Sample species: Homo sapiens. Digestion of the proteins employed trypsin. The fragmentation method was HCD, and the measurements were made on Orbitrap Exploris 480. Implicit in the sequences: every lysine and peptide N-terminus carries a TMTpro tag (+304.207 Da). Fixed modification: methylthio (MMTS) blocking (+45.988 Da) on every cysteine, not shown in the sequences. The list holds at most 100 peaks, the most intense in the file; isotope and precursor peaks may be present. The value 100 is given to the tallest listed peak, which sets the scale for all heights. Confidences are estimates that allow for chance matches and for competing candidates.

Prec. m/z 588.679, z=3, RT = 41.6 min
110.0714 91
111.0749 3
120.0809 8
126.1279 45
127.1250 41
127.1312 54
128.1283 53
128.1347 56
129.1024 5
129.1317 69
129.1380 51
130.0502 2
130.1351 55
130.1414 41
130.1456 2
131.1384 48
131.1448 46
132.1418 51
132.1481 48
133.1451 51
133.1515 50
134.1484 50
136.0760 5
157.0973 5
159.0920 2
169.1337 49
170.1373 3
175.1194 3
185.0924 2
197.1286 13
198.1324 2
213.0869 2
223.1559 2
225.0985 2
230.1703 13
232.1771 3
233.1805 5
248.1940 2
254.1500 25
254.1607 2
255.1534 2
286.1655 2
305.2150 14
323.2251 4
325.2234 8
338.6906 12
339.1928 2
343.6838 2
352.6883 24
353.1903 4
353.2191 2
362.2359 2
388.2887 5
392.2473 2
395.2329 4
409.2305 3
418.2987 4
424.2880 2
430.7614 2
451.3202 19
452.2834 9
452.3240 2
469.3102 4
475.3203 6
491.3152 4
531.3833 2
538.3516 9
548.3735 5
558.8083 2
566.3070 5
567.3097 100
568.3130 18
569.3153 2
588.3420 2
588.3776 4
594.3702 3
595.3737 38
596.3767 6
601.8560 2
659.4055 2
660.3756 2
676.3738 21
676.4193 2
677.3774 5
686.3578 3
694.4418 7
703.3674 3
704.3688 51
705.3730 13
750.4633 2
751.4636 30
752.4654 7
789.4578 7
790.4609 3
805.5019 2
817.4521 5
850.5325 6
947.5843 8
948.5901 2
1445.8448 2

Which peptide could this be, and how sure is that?
FDHIPVGVGSK - almost certain

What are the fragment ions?
567.3097 b2; 110.0714 Imm-H; 129.1317 reporter; 128.1347 reporter; 130.1351 reporter; 127.1312 reporter; 128.1283 reporter; 132.1418 reporter; 133.1451 reporter; 704.3688 b3; 129.1380 reporter; 133.1515 reporter; 134.1484 reporter; 169.1337 internal-PV-CO; 132.1481 reporter; 131.1384 reporter; 131.1448 reporter; 126.1279 reporter; 127.1250 reporter; 130.1414 reporter; 595.3737 y3; 751.4636 y5; 254.1500 internal-PVG; 352.6883 b3++; 676.3738 a3; 451.3202 y1; 568.3130 b2 13C; 305.2150 tag ion; 705.3730 b3 13C; 197.1286 internal-PV; 452.2834 b1; 538.3516 y2; 947.5843 y7; 120.0809 Imm-F; 789.4578 a4; 752.4654 y5 13C; 694.4418 y4; 596.3767 y3 13C; 850.5325 y6; 817.4521 b4; 677.3774 a3 13C; 129.1024 internal-VG-CO; 157.0973 internal-VG; 353.1903 b3++ 13C; 111.0749 Imm-H 13C; 790.4609 a4 13C; 409.2305 b4++; 170.1373 internal-PV-CO 13C; 686.3578 b3-H2O; 424.2880 a1; 452.3240 y1 13C; 353.2191 internal-PVGV; 948.5901 y7 13C; 569.3153 b2 13C2; 255.1534 internal-PVG 13C; 130.1456 reporter; 343.6838 b3-H2O++; 198.1324 internal-PV 13C